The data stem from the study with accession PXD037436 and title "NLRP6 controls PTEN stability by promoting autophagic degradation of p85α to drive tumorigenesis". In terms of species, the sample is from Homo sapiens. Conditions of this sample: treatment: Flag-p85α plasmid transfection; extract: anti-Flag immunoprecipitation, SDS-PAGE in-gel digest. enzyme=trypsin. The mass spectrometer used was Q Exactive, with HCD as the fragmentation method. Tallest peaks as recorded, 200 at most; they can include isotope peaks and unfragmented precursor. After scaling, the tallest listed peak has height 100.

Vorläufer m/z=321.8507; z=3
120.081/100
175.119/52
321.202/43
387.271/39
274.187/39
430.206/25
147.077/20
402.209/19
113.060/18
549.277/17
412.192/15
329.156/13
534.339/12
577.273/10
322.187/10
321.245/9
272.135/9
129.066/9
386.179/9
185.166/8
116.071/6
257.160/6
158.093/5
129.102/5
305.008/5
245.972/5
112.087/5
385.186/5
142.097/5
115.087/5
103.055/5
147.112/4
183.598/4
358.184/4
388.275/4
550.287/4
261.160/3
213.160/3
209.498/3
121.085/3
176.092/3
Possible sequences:
1) RDGTFLVR (99%)
Modified residues: none; Chemical formula: C42H70N14O12; Share of listed intensity explained: 68%; Protein: Phosphatidylinositol 3-kinase regulatory subunit alpha (PIK3R1, P27986); Protein positions: 642-649; Organism: Homo sapiens
Peak annotations:
120.081  imm F
175.119  y1
387.271  y3
274.187  y2
430.206  b4
402.209  a4
549.277  a5
412.192  b4-H2O
329.156  b3
534.339  y4
577.273  b5
272.135  b2
185.166  internal-LV-CO
257.160  y2-NH3
158.093  y1-NH3
112.087  imm R-NH3
388.275  y3 M+1
261.160  internal-FL
213.160  internal-LV
121.085  imm F M+1